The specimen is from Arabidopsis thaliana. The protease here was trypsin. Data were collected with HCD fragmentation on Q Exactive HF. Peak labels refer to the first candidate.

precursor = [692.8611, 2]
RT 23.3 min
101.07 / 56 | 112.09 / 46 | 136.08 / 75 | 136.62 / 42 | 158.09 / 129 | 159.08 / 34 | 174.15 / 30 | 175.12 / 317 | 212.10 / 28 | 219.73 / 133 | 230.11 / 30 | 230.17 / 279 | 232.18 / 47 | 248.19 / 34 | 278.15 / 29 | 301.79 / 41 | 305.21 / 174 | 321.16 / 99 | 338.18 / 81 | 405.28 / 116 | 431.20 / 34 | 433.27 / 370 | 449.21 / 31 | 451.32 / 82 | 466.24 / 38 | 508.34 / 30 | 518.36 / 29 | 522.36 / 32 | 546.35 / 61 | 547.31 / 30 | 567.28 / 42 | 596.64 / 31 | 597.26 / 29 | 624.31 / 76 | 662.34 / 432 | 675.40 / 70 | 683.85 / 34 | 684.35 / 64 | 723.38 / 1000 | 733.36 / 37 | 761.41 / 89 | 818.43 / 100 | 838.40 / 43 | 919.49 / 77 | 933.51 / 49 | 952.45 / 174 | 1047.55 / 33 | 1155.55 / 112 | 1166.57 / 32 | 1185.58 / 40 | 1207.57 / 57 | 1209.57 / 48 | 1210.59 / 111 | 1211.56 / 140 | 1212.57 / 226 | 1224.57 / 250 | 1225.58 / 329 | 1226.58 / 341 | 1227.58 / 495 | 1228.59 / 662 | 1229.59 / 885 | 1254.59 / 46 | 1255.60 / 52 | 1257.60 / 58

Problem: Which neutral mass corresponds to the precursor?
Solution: Neutral mass: 1383.708 Da; formula: (m/z − 1.00728) × 2.

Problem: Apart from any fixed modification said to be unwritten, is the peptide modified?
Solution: Yes, the peptide is modified: a TMTpro tag on the N-terminus.

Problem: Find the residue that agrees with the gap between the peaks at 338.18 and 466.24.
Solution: Measured gap 128.06 versus residue mass 128.06: a match to glutamine (Q).

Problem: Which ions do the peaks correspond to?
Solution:
175.12: y(1)
338.18: y(2)
466.24: y(3)
567.28: y(4)
624.31: y(5)
723.38: y(6)
838.40: y(7)
952.45: y(9)
433.27: b(1)
547.31: b(3)
662.34: b(4)
761.41: b(5)
818.43: b(6)
919.49: b(7)
1047.55: b(8)
1210.59: b(9)
158.09: y(1)-NH3
321.16: y(2)-NH3
449.21: y(3)-NH3
405.28: a(1)
683.85: prec-H2O 2+
684.35: prec-NH3 2+
159.08: int(GT)
212.10: int(TQ-H2O)
230.11: int(TQ)
101.07: imm. Q
112.09: imm. R-NH3
136.08: imm. Y
305.21: intact tag

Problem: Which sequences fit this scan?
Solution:
  [+304.2071]-QGGDVGTQYR, probability 0.99